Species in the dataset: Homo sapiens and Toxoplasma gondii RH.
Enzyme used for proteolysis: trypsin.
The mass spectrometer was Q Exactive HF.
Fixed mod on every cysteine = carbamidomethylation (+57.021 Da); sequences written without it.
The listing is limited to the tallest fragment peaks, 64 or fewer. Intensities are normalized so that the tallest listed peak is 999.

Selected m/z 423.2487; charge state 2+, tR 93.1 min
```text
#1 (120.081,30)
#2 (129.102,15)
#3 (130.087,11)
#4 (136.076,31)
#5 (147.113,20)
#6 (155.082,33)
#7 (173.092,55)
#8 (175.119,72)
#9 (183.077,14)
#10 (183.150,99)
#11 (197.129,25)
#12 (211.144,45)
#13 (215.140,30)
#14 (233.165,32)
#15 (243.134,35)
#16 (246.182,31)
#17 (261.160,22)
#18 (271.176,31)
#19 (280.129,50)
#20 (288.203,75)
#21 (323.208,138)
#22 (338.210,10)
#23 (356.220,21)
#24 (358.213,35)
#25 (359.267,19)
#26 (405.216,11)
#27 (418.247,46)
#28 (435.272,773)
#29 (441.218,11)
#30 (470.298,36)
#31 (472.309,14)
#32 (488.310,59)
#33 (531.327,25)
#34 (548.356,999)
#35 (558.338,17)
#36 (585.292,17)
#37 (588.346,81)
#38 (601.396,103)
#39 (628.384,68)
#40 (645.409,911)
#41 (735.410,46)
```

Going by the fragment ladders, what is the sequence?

For precursor m/z 423.2487 and charge 2+: neutral mass 844.483 Da.

We read the y series from the C-terminus, starting from water plus a proton (19.018):
y1 175.119: +156.101 = R
y2 288.203: +113.084 = L/I
y3 435.272: +147.069 = F
y4 548.356: +113.084 = L/I
y5 645.409: +97.053 = P
Last y -> MH+ (whole peptide): 200.08 = a mass that would fit A + E

What the steps support is [200.08]PLFLR; they leave the rest open. Any L could be I.

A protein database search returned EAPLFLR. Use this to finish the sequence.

200.08 Da is EA, whose residues add up to 200.080.
Peptide mass: 844.481 Da (calculated).

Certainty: almost certain, 99%
Fragment assignments: imm. F at 120.081; a2 at 173.092; y1 at 175.119; b2-H2O at 183.077; int(PL-CO) at 183.150; int(PL) at 211.144; int(LF-CO) at 233.165; int(LF) at 261.160; y2-NH3 at 271.176; b3-H2O at 280.129; y2 at 288.203; y5++ at 323.208; int(PLF) at 358.213; y3-NH3 at 418.247; y3 at 435.272; y4-NH3 at 531.327; y4 at 548.356; y5-NH3 at 628.384; y5 at 645.409